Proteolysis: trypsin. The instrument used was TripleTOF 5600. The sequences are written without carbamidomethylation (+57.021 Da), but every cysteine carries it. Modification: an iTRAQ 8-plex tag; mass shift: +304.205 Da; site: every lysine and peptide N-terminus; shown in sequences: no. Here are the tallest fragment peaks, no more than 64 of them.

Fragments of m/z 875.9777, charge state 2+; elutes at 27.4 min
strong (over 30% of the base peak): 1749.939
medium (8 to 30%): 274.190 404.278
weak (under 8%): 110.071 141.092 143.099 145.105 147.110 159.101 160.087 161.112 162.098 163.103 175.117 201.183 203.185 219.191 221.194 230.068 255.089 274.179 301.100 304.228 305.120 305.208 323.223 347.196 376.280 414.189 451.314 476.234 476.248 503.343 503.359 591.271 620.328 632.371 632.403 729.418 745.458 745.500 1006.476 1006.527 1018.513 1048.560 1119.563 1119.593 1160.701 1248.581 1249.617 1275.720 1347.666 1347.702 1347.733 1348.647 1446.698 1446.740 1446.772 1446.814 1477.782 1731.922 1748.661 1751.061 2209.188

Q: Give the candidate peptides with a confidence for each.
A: {"VVELSTNIDSDVR": "99%"}

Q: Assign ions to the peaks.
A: 175.117 [y1]; 274.190 [y2]; 476.248 [y4]; 591.271 [y5]; 1006.476 [y9]; 1119.563 [y10]; 1347.666 [y12]; 404.278 [b1]; 503.343 [b2]; 632.403 [b3]; 1160.701 [b8]; 1275.720 [b9]; 1477.782 [b11]; 376.280 [a1]

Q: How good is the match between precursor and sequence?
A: The calculated m/z comes out at 875.9781, for an error of -0.4 ppm.

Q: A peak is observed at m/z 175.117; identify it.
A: m/z 175.117 corresponds to y1, i.e. the last residue (R), charge 1+.

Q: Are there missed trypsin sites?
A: The peptide contains none.